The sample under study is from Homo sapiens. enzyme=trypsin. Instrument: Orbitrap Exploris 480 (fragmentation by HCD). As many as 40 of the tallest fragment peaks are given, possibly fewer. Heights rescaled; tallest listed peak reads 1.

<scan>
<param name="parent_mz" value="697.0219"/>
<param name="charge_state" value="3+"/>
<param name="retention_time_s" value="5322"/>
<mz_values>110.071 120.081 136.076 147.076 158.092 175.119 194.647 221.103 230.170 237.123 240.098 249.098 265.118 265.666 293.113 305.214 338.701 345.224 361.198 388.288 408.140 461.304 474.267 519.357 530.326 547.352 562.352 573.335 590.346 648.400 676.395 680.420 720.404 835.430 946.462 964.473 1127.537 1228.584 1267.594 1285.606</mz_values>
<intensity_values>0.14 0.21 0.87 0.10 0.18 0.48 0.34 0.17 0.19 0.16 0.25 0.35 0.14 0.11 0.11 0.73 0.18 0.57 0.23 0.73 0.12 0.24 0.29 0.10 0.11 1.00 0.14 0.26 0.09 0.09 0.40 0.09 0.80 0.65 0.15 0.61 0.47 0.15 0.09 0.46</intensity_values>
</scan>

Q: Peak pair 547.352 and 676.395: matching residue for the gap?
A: Spacing 129.043 -> glutamate (E), residue mass 129.043.

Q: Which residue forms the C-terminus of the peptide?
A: R = arginine.

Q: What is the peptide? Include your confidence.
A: NK[+304.2071]EQGTYEDFVEGLR (prob. 99%)

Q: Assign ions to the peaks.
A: [(547.352, "b(2)"), (136.076, "Imm-Y"), (720.404, "y(6)"), (305.214, "intact tag"), (835.430, "y(7)"), (964.473, "y(8)"), (345.224, "y(3)"), (175.119, "y(1)"), (1127.537, "y(9)"), (1285.606, "y(11)"), (676.395, "b(3)"), (474.267, "y(4)"), (573.335, "y(5)"), (120.081, "Imm-F"), (158.092, "y(1)-17"), (338.701, "b(3)^2"), (237.123, "int. TY-28"), (946.462, "y(8)-18"), (1228.584, "y(10)"), (265.118, "int. TY"), (562.352, "int. K[+304.2071]E"), (408.140, "int. YED"), (293.113, "int. YE"), (530.326, "b(2)-17"), (265.666, "b(2)-17^2"), (519.357, "a(2)"), (1267.594, "y(11)-18"), (648.400, "a(3)")]

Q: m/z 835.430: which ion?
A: mz=835.430; ion=y(7); description=the last 7 residues (DFVEGLR), charge 1+

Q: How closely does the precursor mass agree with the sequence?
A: The expected m/z is 697.0222, making the error -0.5 ppm.

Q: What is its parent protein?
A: Myosin light chain 4 (MYL4, P12829), residues 126 to 140.